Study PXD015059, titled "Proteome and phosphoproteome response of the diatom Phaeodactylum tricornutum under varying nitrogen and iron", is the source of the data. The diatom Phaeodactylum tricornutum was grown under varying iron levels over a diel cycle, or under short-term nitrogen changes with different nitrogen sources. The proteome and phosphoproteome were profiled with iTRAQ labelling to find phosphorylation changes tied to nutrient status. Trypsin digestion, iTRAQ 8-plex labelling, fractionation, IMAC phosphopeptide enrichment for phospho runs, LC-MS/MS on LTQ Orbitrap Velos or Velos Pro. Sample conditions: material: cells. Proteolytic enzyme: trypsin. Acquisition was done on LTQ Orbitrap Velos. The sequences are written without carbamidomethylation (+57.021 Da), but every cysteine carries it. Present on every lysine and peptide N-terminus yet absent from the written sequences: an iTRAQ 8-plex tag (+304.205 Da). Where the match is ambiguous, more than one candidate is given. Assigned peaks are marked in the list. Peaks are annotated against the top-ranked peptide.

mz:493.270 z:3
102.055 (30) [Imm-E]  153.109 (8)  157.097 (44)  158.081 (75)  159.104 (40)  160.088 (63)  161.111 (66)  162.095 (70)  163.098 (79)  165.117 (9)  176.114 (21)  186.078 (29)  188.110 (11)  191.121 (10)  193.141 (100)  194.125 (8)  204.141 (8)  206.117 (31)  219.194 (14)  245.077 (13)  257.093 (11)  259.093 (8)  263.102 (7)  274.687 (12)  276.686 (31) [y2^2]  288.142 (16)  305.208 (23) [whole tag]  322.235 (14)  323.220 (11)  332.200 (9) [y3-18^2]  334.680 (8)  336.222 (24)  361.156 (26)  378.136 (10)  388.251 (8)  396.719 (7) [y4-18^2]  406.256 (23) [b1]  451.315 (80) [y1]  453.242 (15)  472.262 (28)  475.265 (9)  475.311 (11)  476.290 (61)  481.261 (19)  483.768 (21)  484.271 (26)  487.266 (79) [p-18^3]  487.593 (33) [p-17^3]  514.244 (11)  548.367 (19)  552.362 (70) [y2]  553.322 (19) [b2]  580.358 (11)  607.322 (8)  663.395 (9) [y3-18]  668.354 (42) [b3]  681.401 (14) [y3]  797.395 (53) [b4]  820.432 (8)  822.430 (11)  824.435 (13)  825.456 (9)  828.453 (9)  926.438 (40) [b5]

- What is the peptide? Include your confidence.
  TFDEETK
Reliability: 99%

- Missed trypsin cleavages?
  Zero missed sites.

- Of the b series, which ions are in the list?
  b1, b2, b3, b4 and b5.